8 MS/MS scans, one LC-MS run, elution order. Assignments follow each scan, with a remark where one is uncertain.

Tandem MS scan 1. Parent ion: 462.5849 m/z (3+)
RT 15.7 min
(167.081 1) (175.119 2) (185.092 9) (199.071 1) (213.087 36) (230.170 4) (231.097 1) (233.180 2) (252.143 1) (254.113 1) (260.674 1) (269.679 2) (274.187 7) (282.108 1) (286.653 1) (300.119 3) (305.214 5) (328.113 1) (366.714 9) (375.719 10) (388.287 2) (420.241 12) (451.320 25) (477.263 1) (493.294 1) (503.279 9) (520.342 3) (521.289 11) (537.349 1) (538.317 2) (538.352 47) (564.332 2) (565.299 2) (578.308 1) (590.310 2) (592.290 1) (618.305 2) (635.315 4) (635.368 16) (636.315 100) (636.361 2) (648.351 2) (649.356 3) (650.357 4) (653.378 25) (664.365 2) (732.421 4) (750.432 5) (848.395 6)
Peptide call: [TMTpro]-DTDPDSK[TMTpro] (99%)
Explained peaks: 451.320 [y1], 538.352 [y2], 269.679 [y2++], 653.378 [y3], 750.432 [y4], 375.719 [y4++], 420.241 [b1], 521.289 [b2], 636.315 [b3], 848.395 [b5], 520.342 [y2-H2O], 260.674 [y2-H2O++], 635.368 [y3-H2O], 732.421 [y4-H2O], 366.714 [y4-H2O++], 503.279 [b2-H2O], 618.305 [b3-H2O], 493.294 [a2], 185.092 [internal DP-CO], 213.087 [internal DP], 282.108 [internal PDS-H2O], 300.119 [internal PDS], 328.113 [internal DPD], 305.214 [whole tag]

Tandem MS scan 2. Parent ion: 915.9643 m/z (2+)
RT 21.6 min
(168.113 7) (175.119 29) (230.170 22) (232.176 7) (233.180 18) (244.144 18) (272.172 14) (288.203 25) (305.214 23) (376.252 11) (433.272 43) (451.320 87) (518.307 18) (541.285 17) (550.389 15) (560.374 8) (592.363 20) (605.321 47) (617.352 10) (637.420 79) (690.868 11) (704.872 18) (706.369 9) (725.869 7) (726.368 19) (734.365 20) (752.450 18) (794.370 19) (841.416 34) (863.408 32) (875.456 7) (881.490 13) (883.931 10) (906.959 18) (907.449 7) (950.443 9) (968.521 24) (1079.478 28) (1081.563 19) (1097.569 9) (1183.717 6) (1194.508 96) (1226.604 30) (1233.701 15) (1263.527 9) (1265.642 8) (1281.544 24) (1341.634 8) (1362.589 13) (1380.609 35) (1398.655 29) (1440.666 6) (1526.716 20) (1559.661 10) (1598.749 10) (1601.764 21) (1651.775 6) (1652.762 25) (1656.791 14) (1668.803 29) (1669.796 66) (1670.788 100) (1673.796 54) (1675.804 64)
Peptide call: [TMTpro]-QGDEESEN[Deamidated]SVK[TMTpro] (99%)
Explained peaks: 451.320 [y1], 550.389 [y2], 637.420 [y3], 752.450 [y4], 881.490 [y5], 968.521 [y6], 1097.569 [y7], 1226.604 [y8], 1341.634 [y9], 1398.655 [y10], 433.272 [b1], 605.321 [b3], 734.365 [b4], 863.408 [b5], 950.443 [b6], 1079.478 [b7], 1194.508 [b8], 1281.544 [b9], 1380.609 [b10], 1263.527 [b9-H2O], 1362.589 [b10-H2O], 706.369 [a4], 906.959 [p-H2O++], 907.449 [p-NH3++], 305.214 [whole tag]

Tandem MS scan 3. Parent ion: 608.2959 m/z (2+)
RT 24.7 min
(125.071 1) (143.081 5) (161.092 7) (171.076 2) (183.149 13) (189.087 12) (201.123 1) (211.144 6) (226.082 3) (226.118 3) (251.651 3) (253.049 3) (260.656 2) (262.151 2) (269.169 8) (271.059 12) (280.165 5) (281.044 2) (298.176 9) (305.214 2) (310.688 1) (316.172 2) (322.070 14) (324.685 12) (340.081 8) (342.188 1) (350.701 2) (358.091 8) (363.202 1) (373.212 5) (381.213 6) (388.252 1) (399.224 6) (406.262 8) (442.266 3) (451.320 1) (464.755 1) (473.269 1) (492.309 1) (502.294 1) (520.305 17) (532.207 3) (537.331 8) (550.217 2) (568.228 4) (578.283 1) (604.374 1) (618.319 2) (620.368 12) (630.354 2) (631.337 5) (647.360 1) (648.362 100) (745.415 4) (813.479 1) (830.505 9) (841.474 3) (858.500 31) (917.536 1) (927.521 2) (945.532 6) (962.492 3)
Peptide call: [TMTpro]-TNQPLSTC[Trioxidation] (65%) / something unlisted (35%)
Explained peaks: 271.059 [y2], 358.091 [y3], 568.228 [y5], 406.262 [b1], 520.305 [b2], 648.362 [b3], 745.415 [b4], 858.500 [b5], 945.532 [b6], 253.049 [y2-H2O], 340.081 [y3-H2O], 550.217 [y5-H2O], 502.294 [b2-H2O], 630.354 [b3-H2O], 631.337 [b3-NH3], 841.474 [b5-NH3], 927.521 [b6-H2O], 492.309 [a2], 620.368 [a3], 830.505 [a5], 917.536 [a6], 161.092 [internal ST-CO], 171.076 [internal ST-H2O], 183.149 [internal PL-CO], 189.087 [internal ST], 201.123 [internal LS], 211.144 [internal PL], 226.118 [internal QP], 280.165 [internal PLS-H2O], 298.176 [internal PLS], 399.224 [internal PLST], 305.214 [whole tag]

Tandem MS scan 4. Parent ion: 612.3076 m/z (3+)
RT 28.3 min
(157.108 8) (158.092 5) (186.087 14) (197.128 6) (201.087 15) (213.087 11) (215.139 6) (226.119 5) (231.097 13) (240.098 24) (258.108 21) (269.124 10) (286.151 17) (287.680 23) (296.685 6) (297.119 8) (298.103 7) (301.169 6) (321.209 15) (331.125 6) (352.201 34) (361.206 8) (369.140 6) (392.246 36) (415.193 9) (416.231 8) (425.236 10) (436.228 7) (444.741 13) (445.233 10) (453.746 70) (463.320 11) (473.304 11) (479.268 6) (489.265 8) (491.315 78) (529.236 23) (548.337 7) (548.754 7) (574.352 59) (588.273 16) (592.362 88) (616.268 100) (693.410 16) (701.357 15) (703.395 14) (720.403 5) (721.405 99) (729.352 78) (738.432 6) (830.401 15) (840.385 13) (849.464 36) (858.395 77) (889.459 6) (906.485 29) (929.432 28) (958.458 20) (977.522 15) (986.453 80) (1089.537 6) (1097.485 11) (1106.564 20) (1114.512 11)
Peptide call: [TMTpro]-SVTEQGAELSNEE[Dehydrated]R (85%) / something unlisted (15%)
Explained peaks: 286.151 [y2], 415.193 [y3], 529.236 [y4], 616.268 [y5], 729.352 [y6], 858.395 [y7], 929.432 [y8], 986.453 [y9], 1114.512 [y10], 392.246 [b1], 491.315 [b2], 592.362 [b3], 721.405 [b4], 849.464 [b5], 906.485 [b6], 977.522 [b7], 1106.564 [b8], 157.108 [y1-H2O], 158.092 [y1-NH3], 269.124 [y2-NH3], 840.385 [y7-H2O], 1097.485 [y10-NH3], 548.754 [y10-H2O++], 473.304 [b2-H2O], 574.352 [b3-H2O], 703.395 [b4-H2O], 889.459 [b6-NH3], 1089.537 [b8-NH3], 463.320 [a2], 693.410 [a4], 186.087 [internal QG], 201.087 [internal AE], 213.087 [internal TE-H2O], 231.097 [internal TE], 240.098 [internal EQ-H2O], 258.108 [internal EQ], 331.125 [internal SNE]

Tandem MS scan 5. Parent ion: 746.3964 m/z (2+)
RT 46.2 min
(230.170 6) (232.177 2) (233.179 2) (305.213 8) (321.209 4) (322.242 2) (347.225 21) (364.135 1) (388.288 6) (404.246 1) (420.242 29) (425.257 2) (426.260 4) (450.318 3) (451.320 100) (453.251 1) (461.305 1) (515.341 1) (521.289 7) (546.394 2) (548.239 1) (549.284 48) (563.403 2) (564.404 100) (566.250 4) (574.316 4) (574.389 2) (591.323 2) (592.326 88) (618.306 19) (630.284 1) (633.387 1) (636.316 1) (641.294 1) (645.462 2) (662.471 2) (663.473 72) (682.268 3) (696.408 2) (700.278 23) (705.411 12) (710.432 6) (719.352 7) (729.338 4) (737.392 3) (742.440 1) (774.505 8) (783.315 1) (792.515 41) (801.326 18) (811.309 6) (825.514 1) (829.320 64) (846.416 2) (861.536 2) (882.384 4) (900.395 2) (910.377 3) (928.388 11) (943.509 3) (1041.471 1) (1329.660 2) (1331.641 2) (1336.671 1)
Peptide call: [TMTpro]-DEC[Trioxidation]EVLK[TMTpro] (90%)
Explained peaks: 451.320 [y1], 564.404 [y2], 663.473 [y3], 792.515 [y4], 943.509 [y5], 420.242 [b1], 549.284 [b2], 700.278 [b3], 829.320 [b4], 928.388 [b5], 1041.471 [b6], 546.394 [y2-H2O], 645.462 [y3-H2O], 774.505 [y4-H2O], 682.268 [b3-H2O], 811.309 [b4-H2O], 910.377 [b5-H2O], 521.289 [a2], 801.326 [a4], 900.395 [a5], 737.392 [p-H2O++], 305.213 [whole tag]

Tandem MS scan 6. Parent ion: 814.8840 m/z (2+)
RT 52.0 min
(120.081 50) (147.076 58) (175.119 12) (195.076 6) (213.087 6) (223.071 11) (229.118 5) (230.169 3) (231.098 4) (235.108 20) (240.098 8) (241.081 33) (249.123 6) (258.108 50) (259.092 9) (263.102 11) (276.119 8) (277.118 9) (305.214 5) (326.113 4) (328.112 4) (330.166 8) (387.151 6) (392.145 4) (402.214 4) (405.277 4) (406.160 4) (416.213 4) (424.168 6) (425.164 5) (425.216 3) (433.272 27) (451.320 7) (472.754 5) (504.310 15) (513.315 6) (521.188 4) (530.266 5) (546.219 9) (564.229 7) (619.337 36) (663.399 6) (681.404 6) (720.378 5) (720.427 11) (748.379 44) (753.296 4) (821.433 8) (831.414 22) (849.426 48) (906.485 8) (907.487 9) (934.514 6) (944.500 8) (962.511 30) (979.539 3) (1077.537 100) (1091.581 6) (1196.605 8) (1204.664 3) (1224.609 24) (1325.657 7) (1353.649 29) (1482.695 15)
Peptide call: [TMTpro]-QADETLDFEEQ (99%)
Explained peaks: 147.076 [y1], 276.119 [y2], 433.272 [b1], 504.310 [b2], 619.337 [b3], 748.379 [b4], 849.426 [b5], 962.511 [b6], 1077.537 [b7], 1224.609 [b8], 1353.649 [b9], 1482.695 [b10], 258.108 [y2-H2O], 259.092 [y2-NH3], 387.151 [y3-H2O], 831.414 [b5-H2O], 944.500 [b6-H2O], 405.277 [a1], 821.433 [a5], 934.514 [a6], 1196.605 [a8], 1325.657 [a9], 213.087 [internal ET-H2O], 229.118 [internal LD], 231.098 [internal ET], 235.108 [internal DF-CO], 249.123 [internal FE-CO], 263.102 [internal DF], 277.118 [internal FE], 330.166 [internal TLD], 392.145 [internal DFE], 406.160 [internal FEE], 521.188 [internal DFEE], 120.081 [imm(F)], 305.214 [whole tag]

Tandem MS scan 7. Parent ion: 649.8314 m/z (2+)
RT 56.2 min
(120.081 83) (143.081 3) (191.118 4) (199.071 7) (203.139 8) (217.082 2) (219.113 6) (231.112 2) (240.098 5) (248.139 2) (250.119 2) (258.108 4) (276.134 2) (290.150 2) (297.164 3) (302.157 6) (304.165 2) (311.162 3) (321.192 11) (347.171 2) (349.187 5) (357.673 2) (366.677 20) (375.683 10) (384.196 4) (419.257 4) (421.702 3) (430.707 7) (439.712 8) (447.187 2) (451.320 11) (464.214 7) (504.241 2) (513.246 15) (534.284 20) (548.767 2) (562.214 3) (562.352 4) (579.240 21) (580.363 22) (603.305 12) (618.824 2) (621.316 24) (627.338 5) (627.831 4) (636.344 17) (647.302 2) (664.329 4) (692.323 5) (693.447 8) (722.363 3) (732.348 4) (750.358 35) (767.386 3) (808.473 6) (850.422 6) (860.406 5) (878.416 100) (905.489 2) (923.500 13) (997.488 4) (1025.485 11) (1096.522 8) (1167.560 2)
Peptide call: [TMTpro]-NDSEQFAAL (99%)
Explained peaks: 203.139 [y2], 419.257 [b1], 534.284 [b2], 621.316 [b3], 750.358 [b4], 878.416 [b5], 1025.485 [b6], 1096.522 [b7], 1167.560 [b8], 603.305 [b3-H2O], 732.348 [b4-H2O], 860.406 [b5-H2O], 722.363 [a4], 850.422 [a5], 997.488 [a6], 143.081 [internal AA], 191.118 [internal FA-CO], 199.071 [internal SE-H2O], 217.082 [internal SE], 219.113 [internal FA], 240.098 [internal EQ-H2O], 248.139 [internal QF-CO], 258.108 [internal EQ], 276.134 [internal QF], 290.150 [internal FAA], 347.171 [internal QFA], 120.081 [imm(F)]

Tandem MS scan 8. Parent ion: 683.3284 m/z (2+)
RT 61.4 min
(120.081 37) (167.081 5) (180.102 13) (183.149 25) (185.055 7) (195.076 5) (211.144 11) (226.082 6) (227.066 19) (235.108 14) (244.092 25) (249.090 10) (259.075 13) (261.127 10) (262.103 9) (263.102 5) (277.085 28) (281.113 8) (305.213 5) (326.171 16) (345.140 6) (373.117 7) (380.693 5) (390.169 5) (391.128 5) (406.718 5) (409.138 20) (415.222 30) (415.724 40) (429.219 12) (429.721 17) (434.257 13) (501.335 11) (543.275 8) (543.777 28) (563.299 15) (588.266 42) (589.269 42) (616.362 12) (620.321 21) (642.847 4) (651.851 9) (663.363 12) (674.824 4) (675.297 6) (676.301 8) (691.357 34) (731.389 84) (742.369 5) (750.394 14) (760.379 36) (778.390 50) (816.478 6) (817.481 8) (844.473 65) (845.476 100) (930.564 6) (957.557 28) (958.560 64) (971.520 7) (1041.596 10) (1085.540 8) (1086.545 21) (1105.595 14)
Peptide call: [TMTpro]-EEGAS[Dehydrated]PLDFD (75%) / [TMTpro]-EEGASPLD[Dehydrated]FD (10%) / something unlisted (15%)
The site of the modification is ambiguous.
Explained peaks (first sequence): 281.113 [y2], 675.297 [y6], 434.257 [b1], 563.299 [b2], 620.321 [b3], 691.357 [b4], 760.379 [b5], 1085.540 [b8], 263.102 [y2-H2O], 588.266 [y5-H2O], 742.369 [b5-H2O], 663.363 [a4], 120.081 [imm(F)], 305.213 [whole tag]

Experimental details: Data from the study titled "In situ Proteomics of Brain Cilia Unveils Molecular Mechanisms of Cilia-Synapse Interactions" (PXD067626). This one is from Mus musculus. Enzyme used for proteolysis: trypsin. Fragmentation: HCD.